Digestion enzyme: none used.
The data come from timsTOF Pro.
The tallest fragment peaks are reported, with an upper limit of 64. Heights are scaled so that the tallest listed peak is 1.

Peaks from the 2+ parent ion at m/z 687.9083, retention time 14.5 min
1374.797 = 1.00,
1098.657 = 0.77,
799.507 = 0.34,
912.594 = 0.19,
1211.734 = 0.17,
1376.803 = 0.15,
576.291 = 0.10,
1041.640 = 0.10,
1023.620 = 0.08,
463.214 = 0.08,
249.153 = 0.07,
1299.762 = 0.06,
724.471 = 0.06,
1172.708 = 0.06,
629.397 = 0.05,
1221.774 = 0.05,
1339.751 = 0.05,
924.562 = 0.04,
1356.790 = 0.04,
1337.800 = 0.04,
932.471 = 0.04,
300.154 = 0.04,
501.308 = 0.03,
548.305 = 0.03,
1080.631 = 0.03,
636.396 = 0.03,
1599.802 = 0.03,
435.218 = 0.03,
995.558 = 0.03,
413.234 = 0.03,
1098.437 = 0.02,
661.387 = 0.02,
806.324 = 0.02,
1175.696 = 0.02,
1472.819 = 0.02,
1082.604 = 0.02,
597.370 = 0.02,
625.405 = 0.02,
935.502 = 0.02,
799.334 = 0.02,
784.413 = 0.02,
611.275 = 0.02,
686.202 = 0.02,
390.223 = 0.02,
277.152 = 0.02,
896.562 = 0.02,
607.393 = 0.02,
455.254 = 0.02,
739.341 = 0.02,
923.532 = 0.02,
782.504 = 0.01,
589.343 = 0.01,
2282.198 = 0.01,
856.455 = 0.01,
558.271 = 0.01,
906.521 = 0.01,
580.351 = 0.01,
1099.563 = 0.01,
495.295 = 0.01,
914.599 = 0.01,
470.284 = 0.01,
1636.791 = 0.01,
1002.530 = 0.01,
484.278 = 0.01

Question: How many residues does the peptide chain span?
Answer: Residue count: 13.

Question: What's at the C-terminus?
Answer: Glycine, G.

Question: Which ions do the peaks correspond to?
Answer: 249.153 is a2, 277.152 is b2, 300.154 is internal IGE, 413.234 is internal IGEI, 435.218 is a4, 463.214 is b4, 484.278 is y5-NH3, 501.308 is y5, 548.305 is a5, 576.291 is b5, 597.370 is y12-H2O²⁺, 629.397 is y6, 799.507 is y8, 912.594 is y9, 1023.620 is y10-H2O, 1041.640 is y10, 1080.631 is y11-H2O, 1098.657 is y11, 1211.734 is y12, 1299.762 is b12, 1374.797 is parent

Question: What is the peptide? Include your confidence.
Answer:
  YIGEIIGKRGIVG - 99%

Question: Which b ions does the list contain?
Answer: b2, b4, b5 and b12.

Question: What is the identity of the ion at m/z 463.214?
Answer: The annotation at m/z 463.214 is b4, which stands for the first 4 residues (YIGE), charge 1+.

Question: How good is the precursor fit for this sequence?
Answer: Expected m/z 687.9088; deviation -0.8 ppm.

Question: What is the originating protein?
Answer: ATP synthase F(0) complex subunit g, mitochondrial (Atp5mg, Q9CPQ8), residues 88 to 100.